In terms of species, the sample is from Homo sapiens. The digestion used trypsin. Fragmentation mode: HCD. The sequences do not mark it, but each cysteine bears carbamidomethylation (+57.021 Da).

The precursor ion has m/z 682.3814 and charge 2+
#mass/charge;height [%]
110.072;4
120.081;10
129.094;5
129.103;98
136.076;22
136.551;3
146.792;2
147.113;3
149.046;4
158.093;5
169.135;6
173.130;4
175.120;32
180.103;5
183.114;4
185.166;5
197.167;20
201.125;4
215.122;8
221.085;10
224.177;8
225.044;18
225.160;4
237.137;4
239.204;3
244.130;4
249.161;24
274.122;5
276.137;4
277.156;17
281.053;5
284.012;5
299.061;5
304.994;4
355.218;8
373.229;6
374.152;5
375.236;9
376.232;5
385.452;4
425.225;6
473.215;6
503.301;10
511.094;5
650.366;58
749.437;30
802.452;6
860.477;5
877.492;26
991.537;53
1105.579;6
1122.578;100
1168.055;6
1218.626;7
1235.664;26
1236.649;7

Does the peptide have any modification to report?
None.

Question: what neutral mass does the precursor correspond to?
Using (m/z − 1.00728) × 2, the mass is 1362.748 Da.

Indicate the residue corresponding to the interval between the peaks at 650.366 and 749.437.
The gap comes to 99.071. The residue that fits is valine (V), residue mass 99.068.

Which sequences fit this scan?
1) KIMNQVFQSLR (99%)

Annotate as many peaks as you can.
ion	m/z
imm. F	120.08
y1-NH3	158.09
int SL-CO	173.13
y1	175.12
int SL-H2O	183.11
int SL	201.13
b2-H2O	224.18
b2-NH3	225.16
int FQ	276.14
b3-H2O	355.22
b3	373.23
int MNQ	374.15
y3	375.24
y4	503.30
y5	650.37
y6	749.44
y7	877.49
y8	991.54
y9	1122.58
y10-NH3	1218.63
y10	1235.66

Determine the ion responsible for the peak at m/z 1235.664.
m/z: 1235.664 | Ion: y10 | Description: the last 10 residues (IMNQVFQSLR), charge 1+

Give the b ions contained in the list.
b3.